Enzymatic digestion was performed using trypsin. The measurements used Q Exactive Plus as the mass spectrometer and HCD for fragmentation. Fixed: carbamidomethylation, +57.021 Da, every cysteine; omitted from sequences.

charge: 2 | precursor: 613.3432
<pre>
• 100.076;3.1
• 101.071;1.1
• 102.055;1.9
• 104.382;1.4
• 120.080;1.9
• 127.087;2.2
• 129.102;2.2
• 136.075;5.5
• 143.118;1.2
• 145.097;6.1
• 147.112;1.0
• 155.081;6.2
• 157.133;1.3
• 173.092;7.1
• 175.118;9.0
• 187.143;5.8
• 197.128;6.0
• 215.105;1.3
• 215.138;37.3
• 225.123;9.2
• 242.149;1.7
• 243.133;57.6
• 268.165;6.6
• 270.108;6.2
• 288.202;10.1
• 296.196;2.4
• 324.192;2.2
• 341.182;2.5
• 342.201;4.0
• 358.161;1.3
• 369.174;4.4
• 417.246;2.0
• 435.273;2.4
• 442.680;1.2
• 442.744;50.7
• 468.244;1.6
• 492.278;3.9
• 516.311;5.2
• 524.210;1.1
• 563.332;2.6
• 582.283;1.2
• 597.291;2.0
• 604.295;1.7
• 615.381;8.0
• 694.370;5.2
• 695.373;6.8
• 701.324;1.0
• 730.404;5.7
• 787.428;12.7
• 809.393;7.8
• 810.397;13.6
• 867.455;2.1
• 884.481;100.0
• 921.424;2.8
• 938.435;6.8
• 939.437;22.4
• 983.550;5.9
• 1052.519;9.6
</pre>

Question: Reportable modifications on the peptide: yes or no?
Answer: Modifications to report: none.

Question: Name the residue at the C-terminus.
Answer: R (arginine).

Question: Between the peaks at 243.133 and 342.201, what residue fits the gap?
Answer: The residue mass of valine (V) is 99.068, which matches the gap of 99.068.

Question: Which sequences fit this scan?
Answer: ELVPGDVVELR
Probability: 0.99
Not ruled out: none found

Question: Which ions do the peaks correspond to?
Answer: a1 102.055, internal PG-CO 127.087, internal PG 155.081, y1 175.118, internal VP 197.128, a2 215.138, b2-H2O 225.123, b2 243.133, internal PGD 270.108, y2 288.202, b3-H2O 324.192, b3 342.201, internal VPGD 369.174, y3 417.246, y8++ 442.744, internal PGDVV 468.244, y9++ 492.278, y4 516.311, internal PGDVVE 597.291, y5 615.381, y6 730.404, y7 787.428, y8-NH3 867.455, y8 884.481, y9 983.550
Probable co-eluting peptide: ATIEDMQFLR (2+, m/z 612.31): b2 173.092, y3 435.273, y4 563.332, y5 694.370, y6 809.393, y7 938.435